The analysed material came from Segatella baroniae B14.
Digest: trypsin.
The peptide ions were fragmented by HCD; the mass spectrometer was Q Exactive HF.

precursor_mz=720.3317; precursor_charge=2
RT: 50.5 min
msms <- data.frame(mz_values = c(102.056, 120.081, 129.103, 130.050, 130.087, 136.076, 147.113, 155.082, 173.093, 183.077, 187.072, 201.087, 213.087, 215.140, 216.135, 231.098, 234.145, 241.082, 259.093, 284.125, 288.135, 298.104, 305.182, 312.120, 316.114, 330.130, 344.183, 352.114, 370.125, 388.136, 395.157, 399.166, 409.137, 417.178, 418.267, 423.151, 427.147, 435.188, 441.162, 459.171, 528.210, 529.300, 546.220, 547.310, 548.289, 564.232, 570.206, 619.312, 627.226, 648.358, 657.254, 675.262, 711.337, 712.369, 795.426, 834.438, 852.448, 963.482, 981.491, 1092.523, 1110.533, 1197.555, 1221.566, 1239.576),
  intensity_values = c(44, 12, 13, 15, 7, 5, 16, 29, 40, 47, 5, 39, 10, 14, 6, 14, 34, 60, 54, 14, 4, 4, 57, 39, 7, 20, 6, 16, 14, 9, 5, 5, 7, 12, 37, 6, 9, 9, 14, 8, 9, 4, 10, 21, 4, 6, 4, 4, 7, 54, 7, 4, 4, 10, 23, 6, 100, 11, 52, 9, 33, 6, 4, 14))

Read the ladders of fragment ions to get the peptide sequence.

Precursor m/z 720.3317 at 2+ works out to 1438.649 Da neutral mass.

y series, reading in from the C-terminus, initial value water plus a proton (19.018):
y1 147.113: +128.095 = K
y2 234.145: +87.032 = S
y3 305.182: +71.037 = A
y4 418.267: +113.085 = L/I
y5 547.310: +129.043 = E
y6 648.358: +101.048 = T
y7 795.426: +147.068 = F
y8 852.448: +57.022 = G
y9 981.491: +129.043 = E
y10 1110.533: +129.042 = E
y11 1239.576: +129.043 = E
Beyond the last y ion, up to the whole peptide (MH+): 200.08 = possibly A + E

b ions read from the N-terminal end; the starting point is a proton (1.007):
b2 201.087: +200.080 = possibly A + E
b3 330.130: +129.043 = E
b4 459.171: +129.041 = E

Reading, N- to C-terminus: [gap 200.080]EEEGFTELASK (unresolved stretches are given as masses). L is written for L/I.

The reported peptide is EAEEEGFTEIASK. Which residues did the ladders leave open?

200.080 Da is EA, whose residues add up to 200.080.
Calculated mass 1438.646 Da; observed 1438.649 Da.

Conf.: secure
What each peak is: 852.45 y8, 241.08 internal EE-18, 305.18 y3, 648.36 y6, 259.09 internal EE, 981.49 y9, 183.08 b2-18, 102.06 a1, 173.09 a2, 312.12 b3-18, 201.09 b2, 418.27 y4, 234.15 y2, 1110.53 y10, 795.43 y7, 547.31 y5, 330.13 b3, 147.11 y1, 441.16 b4-18, 1239.58 y11, 370.13 internal EEE-18, 231.10 internal TE, 129.10 y1-18, 120.08 Imm-F, 963.48 y9-18, 213.09 internal TE-18, 388.14 internal EEE, 435.19 internal EGFT, 1092.52 y10-18, 459.17 b4, 627.23 b6-18, 316.11 internal EEG, 130.09 y1-17, 344.18 internal TEI, 834.44 y8-18, 216.14 y2-18, 187.07 internal EG, 570.21 b5-18, 1221.57 y11-18, 298.10 internal EEG-18, 529.30 y5-18